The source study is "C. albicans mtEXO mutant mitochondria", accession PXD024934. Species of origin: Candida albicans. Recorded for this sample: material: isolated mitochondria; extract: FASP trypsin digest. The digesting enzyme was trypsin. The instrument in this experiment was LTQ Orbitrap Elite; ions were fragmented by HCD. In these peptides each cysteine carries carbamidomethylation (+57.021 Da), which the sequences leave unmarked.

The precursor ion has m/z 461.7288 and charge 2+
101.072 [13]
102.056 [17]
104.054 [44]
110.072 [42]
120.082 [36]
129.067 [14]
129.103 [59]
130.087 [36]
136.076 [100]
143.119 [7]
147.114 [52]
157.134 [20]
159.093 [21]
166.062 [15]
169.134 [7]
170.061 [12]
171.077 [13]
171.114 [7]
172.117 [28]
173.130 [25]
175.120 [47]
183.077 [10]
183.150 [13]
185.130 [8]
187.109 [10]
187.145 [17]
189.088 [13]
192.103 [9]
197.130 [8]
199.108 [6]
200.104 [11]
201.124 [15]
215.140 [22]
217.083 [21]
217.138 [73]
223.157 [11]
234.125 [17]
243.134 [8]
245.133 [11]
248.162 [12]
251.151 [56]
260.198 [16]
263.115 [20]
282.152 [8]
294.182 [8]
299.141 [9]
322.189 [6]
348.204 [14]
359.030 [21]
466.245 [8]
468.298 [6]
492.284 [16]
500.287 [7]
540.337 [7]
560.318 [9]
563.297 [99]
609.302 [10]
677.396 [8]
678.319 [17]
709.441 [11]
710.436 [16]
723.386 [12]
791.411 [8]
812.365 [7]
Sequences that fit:
1. MLDPYQR (secure)
Mods: none | Molecular formula: C40H63N11O12S | Precursor error: +5.6 ppm | Bond coverage: 5 of 6 | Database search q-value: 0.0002 | From protein: Dolichyl-diphosphooligosaccharide--protein glycosyltransferase subunit WBP1 (WBP1, A0A1D8PF22) | Protein positions: 322-328
Ion assignments:
101.072 [13] [immonium Q]
102.056 [17] [?]
104.054 [44] [immonium M]
110.072 [42] [?]
120.082 [36] [?]
129.067 [14] [?]
129.103 [59] [?]
130.087 [36] [?]
136.076 [100] [immonium Y]
143.119 [7] [?]
147.114 [52] [?]
157.134 [20] [?]
159.093 [21] [?]
166.062 [15] [?]
169.134 [7] [?]
170.061 [12] [?]
171.077 [13] [?]
171.114 [7] [?]
172.117 [28] [?]
173.130 [25] [?]
175.120 [47] [y1]
183.077 [10] [?]
183.150 [13] [?]
185.130 [8] [?]
187.109 [10] [?]
187.145 [17] [?]
189.088 [13] [?]
192.103 [9] [?]
197.130 [8] [?]
199.108 [6] [?]
200.104 [11] [?]
201.124 [15] [?]
215.140 [22] [?]
217.083 [21] [?]
217.138 [73] [a2]
223.157 [11] [?]
234.125 [17] [?]
243.134 [8] [?]
245.133 [11] [b2]
248.162 [12] [?]
251.151 [56] [?]
260.198 [16] [?]
263.115 [20] [?]
282.152 [8] [y4 2+]
294.182 [8] [?]
299.141 [9] [?]
322.189 [6] [?]
348.204 [14] [?]
359.030 [21] [?]
466.245 [8] [y3]
468.298 [6] [?]
492.284 [16] [?]
500.287 [7] [?]
540.337 [7] [?]
560.318 [9] [?]
563.297 [99] [y4]
609.302 [10] [?]
677.396 [8] [?]
678.319 [17] [y5]
709.441 [11] [?]
710.436 [16] [?]
723.386 [12] [?]
791.411 [8] [y6]
812.365 [7] [?]